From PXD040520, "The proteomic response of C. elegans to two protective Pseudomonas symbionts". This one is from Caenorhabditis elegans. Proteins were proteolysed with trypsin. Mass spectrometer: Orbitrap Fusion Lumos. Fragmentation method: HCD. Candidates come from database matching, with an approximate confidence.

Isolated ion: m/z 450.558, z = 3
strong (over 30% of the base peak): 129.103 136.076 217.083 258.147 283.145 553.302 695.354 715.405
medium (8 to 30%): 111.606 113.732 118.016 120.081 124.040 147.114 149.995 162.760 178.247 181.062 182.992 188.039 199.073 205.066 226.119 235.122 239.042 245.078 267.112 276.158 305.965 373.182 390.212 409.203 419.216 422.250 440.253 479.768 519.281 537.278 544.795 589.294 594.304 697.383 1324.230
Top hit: DEFDKPVKDEK (99%)
Modifications: none | Molecular formula: C59H92N14O22 | Intensity explained: 46% | Cleavages seen: 7 of 10 | Protein match: V-type proton ATPase 116 kDa subunit a 3 (vha-6, G5EGP4) | Position in protein: 168-178 | Taxon: Caenorhabditis elegans
Peak annotations: y6 (715.405), a2 (217.083), y1-H2O (129.103), y9^2 (553.302), y2-H2O (258.147), y2 (276.158), imm F (120.081), int. DKPV (440.253), b2 (245.078), y4 (519.281), y8^2 (479.768), y7^2 (422.250), y1 (147.114)